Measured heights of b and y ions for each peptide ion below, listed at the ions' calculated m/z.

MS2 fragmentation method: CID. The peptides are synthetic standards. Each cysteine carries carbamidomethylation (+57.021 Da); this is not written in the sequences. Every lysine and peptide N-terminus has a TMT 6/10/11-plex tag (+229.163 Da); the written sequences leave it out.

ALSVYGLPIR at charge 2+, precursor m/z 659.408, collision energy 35
> 301.207 / 55.7 (b(1))
> 359.716 / 8.6 (y(6)++)
> 385.256 / 28.6 (y(3))
> 409.250 / 4.3 (y(7)++)
> 414.291 / 57.1 (b(2))
> 452.766 / 1.4 (y(8)++)
> 498.340 / 11.4 (y(4))
> 501.323 / 47.1 (b(3))
> 555.361 / 42.8 (y(5))
> 600.392 / 50.0 (b(4))
> 718.425 / 40.0 (y(6))
> 763.455 / 28.6 (b(5))
> 817.493 / 27.1 (y(7))
> 820.477 / 68.6 (b(6))
> 904.525 / 74.3 (y(8))
> 933.561 / 100.0 (b(7))
> 1017.609 / 54.3 (y(9))
> 1030.613 / 8.6 (b(8))
> 1143.698 / 37.1 (b(9))

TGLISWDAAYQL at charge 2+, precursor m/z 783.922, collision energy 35
> 260.160 / 12.9 (y(2))
> 423.224 / 16.1 (y(3))
> 494.261 / 3.2 (y(4))
> 501.323 / 6.4 (b(3))
> 565.298 / 6.4 (y(5))
> 614.407 / 48.4 (b(4))
> 680.325 / 16.1 (y(6))
> 701.440 / 32.3 (b(5))
> 866.404 / 6.4 (y(7))
> 887.519 / 22.6 (b(6))
> 953.436 / 19.4 (y(8))
> 1002.546 / 12.9 (b(7))
> 1066.520 / 3.2 (y(9))
> 1073.583 / 22.6 (b(8))
> 1144.620 / 100.0 (b(9))
> 1307.683 / 54.9 (b(10))

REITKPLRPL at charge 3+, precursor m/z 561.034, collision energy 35
> 229.155 / 21.6 (y(2))
> 258.161 / 5.4 (b(2)++)
> 385.256 / 8.1 (y(3))
> 386.271 / 24.3 (b(1))
> 476.829 / 13.5 (y(6)++)
> 498.340 / 8.1 (y(4))
> 515.314 / 10.8 (b(2))
> 527.353 / 16.2 (y(7)++)
> 543.855 / 40.5 (b(5)++)
> 583.895 / 35.1 (y(8)++)
> 592.382 / 8.1 (b(6)++)
> 595.393 / 27.0 (y(5))
> 628.398 / 10.8 (b(3))
> 648.416 / 100.0 (y(9)++)
> 726.974 / 45.9 (b(8)++)
> 729.446 / 2.7 (b(4))

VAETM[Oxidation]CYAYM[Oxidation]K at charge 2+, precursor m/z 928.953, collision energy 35
> 329.239 / 25.0 (b(1))
> 376.276 / 63.2 (y(1))
> 400.276 / 36.8 (b(2))
> 460.741 / 13.2 (y(5)++)
> 523.311 / 19.1 (y(2))
> 529.318 / 100.0 (b(3))
> 540.756 / 1.5 (y(6)++)
> 614.274 / 11.8 (y(7)++)
> 630.366 / 29.4 (b(4))
> 664.798 / 7.4 (y(8)++)
> 686.374 / 54.4 (y(3))
> 757.412 / 50.0 (y(4))
> 764.838 / 19.1 (y(10)++)
> 777.401 / 30.9 (b(5))
> 937.432 / 7.4 (b(6))
> 1080.506 / 27.9 (y(6))
> 1100.495 / 10.3 (b(7))
> 1171.532 / 23.5 (b(8))
> 1227.541 / 14.7 (y(7))
> 1328.589 / 29.4 (y(8))
> 1334.596 / 45.6 (b(9))
> 1457.631 / 17.7 (y(9))
> 1481.631 / 47.1 (b(10))
> 1528.668 / 51.5 (y(10))

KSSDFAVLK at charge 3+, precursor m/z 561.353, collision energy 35
> 294.218 / 1.0 (b(1)++)
> 337.734 / 1.0 (b(2)++)
> 376.276 / 17.0 (y(1))
> 381.250 / 3.0 (b(3)++)
> 438.763 / 100.0 (b(4)++)
> 489.360 / 29.0 (y(2))
> 504.800 / 1.0 (y(7)++)
> 512.297 / 17.0 (b(5)++)
> 547.816 / 48.0 (b(6)++)
> 587.428 / 1.0 (b(1))
> 588.428 / 15.0 (y(3))
> 597.350 / 40.0 (b(7)++)
> 653.892 / 11.0 (b(8)++)
> 659.465 / 10.0 (y(4))
> 761.492 / 2.0 (b(3))
> 806.534 / 36.0 (y(5))
> 876.519 / 3.0 (b(4))
> 921.561 / 1.0 (y(6))
> 1094.625 / 2.0 (b(6))
> 1095.625 / 3.0 (y(8))
> 1193.693 / 2.0 (b(7))

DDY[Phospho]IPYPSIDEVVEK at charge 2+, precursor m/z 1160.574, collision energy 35
> 345.197 / 4.0 (b(1))
> 376.276 / 14.0 (y(1))
> 460.224 / 21.0 (b(2))
> 505.318 / 8.0 (y(2))
> 604.387 / 10.0 (y(3))
> 703.455 / 32.0 (y(4))
> 704.382 / 6.0 (y(10)++)
> 752.908 / 2.0 (y(11)++)
> 816.338 / 69.0 (b(4))
> 832.498 / 22.0 (y(5))
> 913.391 / 6.0 (b(5))
> 930.965 / 3.0 (y(13)++)
> 947.525 / 12.0 (y(6))
> 988.479 / 2.0 (y(14)++)
> 1060.609 / 10.0 (y(7))
> 1076.454 / 56.0 (b(6))
> 1147.641 / 6.0 (y(8))
> 1173.507 / 1.0 (b(7))
> 1244.694 / 79.0 (y(9))
> 1260.539 / 2.0 (b(8))
> 1373.623 / 2.0 (b(9))
> 1407.757 / 5.0 (y(10))
> 1488.650 / 14.0 (b(10))
> 1504.810 / 100.0 (y(11))
> 1617.894 / 8.0 (y(12))
> 1716.761 / 4.0 (b(12))
> 1815.829 / 4.0 (b(13))
> 1860.923 / 7.0 (y(13))
> 1944.872 / 7.0 (b(14))
> 1975.950 / 4.0 (y(14))

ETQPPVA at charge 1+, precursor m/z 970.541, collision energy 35
> 359.213 / 9.0 (b(1))
> 383.229 / 17.0 (y(4))
> 460.260 / 13.0 (b(2))
> 588.319 / 100.0 (b(3))
> 685.372 / 12.0 (b(4))
> 782.425 / 2.0 (b(5))
> 881.493 / 40.0 (b(6))

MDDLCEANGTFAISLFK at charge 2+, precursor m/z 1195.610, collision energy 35
> 361.211 / 5.0 (b(1))
> 376.276 / 8.0 (y(1))
> 476.238 / 24.0 (b(2))
> 523.344 / 33.0 (y(2))
> 578.352 / 2.0 (y(8)++)
> 591.265 / 100.0 (b(3))
> 636.428 / 16.0 (y(3))
> 699.403 / 4.0 (y(11)++)
> 704.349 / 14.0 (b(4))
> 723.460 / 73.0 (y(4))
> 836.544 / 31.0 (y(5))
> 864.379 / 26.0 (b(5))
> 900.482 / 1.0 (y(14)++)
> 907.581 / 42.0 (y(6))
> 993.422 / 51.0 (b(6))
> 1054.650 / 20.0 (y(7))
> 1064.459 / 21.0 (b(7))
> 1155.698 / 15.0 (y(8))
> 1178.502 / 58.0 (b(8))
> 1212.719 / 33.0 (y(9))
> 1235.523 / 9.0 (b(9))
> 1326.762 / 22.0 (y(10))
> 1336.571 / 10.0 (b(10))
> 1397.799 / 42.0 (y(11))
> 1483.640 / 27.0 (b(11))
> 1526.842 / 21.0 (y(12))
> 1554.677 / 44.0 (b(12))
> 1667.761 / 53.0 (b(13))
> 1686.872 / 17.0 (y(13))
> 1754.793 / 11.0 (b(14))
> 1799.956 / 73.0 (y(14))
> 1867.877 / 9.0 (b(15))
> 1914.983 / 34.0 (y(15))

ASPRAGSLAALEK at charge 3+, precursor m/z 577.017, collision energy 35
> 301.207 / 3.0 (b(1))
> 321.200 / 5.0 (b(4)++)
> 345.223 / 1.0 (y(4)++)
> 376.276 / 15.0 (y(1))
> 385.230 / 1.0 (b(6)++)
> 388.239 / 3.0 (b(2))
> 428.746 / 3.0 (b(7)++)
> 485.292 / 5.0 (b(3))
> 505.318 / 18.0 (y(2))
> 520.806 / 11.0 (b(9)++)
> 544.829 / 4.0 (y(9)++)
> 556.325 / 100.0 (b(10)++)
> 612.867 / 12.0 (b(11)++)
> 618.402 / 13.0 (y(3))
> 622.880 / 1.0 (y(10)++)
> 671.406 / 5.0 (y(11)++)
> 677.388 / 17.0 (b(12)++)
> 689.440 / 11.0 (y(4))
> 712.430 / 3.0 (b(5))
> 714.922 / 7.0 (y(12)++)
> 760.477 / 8.0 (y(5))
> 769.452 / 1.0 (b(6))
> 873.561 / 2.0 (y(6))
> 1040.605 / 1.0 (b(9))
> 1088.651 / 2.0 (y(9))
> 1111.642 / 2.0 (b(10))
> 1224.726 / 1.0 (b(11))

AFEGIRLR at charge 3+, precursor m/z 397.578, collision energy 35
> 175.119 / 9.0 (y(1))
> 279.198 / 2.0 (y(4)++)
> 288.203 / 9.0 (y(2))
> 301.207 / 8.0 (b(1))
> 307.708 / 100.0 (y(5)++)
> 372.230 / 2.0 (y(6)++)
> 444.304 / 2.0 (y(3))
> 445.764 / 7.0 (y(7)++)
> 448.276 / 23.0 (b(2))
> 452.266 / 15.0 (b(6)++)
> 508.808 / 13.0 (b(7)++)
> 577.318 / 41.0 (b(3))
> 614.410 / 1.0 (y(5))
> 634.340 / 13.0 (b(4))
> 747.424 / 2.0 (b(5))

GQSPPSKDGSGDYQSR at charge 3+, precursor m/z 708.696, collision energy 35
> 287.192 / 3.0 (b(1))
> 415.250 / 9.0 (b(2))
> 502.282 / 17.0 (b(3))
> 553.273 / 69.0 (y(4))
> 570.843 / 10.0 (b(7)++)
> 599.335 / 1.0 (b(4))
> 628.356 / 100.0 (b(8)++)
> 656.867 / 6.0 (b(9)++)
> 668.300 / 2.0 (y(5))
> 671.333 / 2.0 (y(10)++)
> 700.383 / 8.0 (b(10)++)
> 714.849 / 1.0 (y(11)++)
> 725.321 / 2.0 (y(6))
> 728.893 / 3.0 (b(11)++)
> 763.376 / 4.0 (y(12)++)
> 786.407 / 86.0 (b(12)++)
> 812.353 / 19.0 (y(7))
> 855.418 / 11.0 (y(14)++)
> 867.939 / 9.0 (b(13)++)
> 869.375 / 64.0 (y(8))
> 919.448 / 2.0 (y(15)++)
> 931.968 / 15.0 (b(14)++)
> 975.484 / 18.0 (b(15)++)
> 984.402 / 52.0 (y(9))